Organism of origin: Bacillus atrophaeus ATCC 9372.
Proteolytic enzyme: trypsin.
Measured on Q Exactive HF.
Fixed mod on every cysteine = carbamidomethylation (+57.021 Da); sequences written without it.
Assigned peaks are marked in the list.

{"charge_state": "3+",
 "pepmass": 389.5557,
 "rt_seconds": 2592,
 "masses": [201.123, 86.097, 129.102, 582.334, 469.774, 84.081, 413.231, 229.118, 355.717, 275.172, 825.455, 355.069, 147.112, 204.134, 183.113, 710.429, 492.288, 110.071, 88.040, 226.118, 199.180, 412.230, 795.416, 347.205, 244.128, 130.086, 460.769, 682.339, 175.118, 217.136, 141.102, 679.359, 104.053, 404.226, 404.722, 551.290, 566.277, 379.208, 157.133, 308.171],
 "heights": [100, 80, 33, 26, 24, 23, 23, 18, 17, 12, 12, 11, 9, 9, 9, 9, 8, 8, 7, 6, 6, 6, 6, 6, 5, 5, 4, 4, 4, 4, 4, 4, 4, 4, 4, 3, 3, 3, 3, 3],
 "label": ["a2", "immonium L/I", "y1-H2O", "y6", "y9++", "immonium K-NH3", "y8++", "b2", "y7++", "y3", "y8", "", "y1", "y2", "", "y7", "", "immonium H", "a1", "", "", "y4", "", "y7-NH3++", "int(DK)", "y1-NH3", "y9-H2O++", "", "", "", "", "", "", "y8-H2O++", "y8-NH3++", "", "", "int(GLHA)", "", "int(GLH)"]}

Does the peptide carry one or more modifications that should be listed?
None.

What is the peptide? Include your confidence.
DLIDKGLHAGK (confidence 99%)